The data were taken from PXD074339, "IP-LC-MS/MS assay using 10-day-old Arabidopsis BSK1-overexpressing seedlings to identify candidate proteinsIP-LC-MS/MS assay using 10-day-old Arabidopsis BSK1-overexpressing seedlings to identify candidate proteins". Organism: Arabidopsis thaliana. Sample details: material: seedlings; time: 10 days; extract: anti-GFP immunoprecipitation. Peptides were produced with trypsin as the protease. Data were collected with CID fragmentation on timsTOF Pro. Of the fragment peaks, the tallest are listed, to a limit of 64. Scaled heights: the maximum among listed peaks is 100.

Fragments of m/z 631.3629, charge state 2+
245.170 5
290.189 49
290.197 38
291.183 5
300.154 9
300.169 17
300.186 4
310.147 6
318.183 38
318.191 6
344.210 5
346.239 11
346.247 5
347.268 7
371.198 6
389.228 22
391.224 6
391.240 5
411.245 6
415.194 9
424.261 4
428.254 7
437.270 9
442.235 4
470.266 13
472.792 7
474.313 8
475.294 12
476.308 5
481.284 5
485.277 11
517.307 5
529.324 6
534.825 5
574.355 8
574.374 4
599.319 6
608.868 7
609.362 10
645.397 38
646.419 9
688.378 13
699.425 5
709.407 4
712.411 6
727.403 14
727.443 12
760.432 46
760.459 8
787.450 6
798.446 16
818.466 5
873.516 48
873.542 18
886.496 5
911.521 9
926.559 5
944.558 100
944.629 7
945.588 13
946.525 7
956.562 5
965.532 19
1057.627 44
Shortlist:
1. (+57.02)-FLAIDAVEKAK 0.85
PTMs: carbamidomethylation on the N-terminus; Chemical formula: C58H96N14O17; Bond coverage: 8 of 10; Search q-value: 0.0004; Measured neutral mass: 1260.711 Da
Peak labels: 290.189 a2, 300.169 b2-H2O, 318.183 b2, 346.247 y3, 371.198 int(AIDA), 389.228 b3, 428.254 y8-H2O^2, 437.270 y8^2, 475.294 y4, 529.324 y10^2, 574.355 y5, 599.319 b5-H2O, 645.397 y6, 688.378 b6, 760.432 y7, 787.450 b7, 873.516 y8, 926.559 y9-H2O, 944.558 y9, 1057.627 y10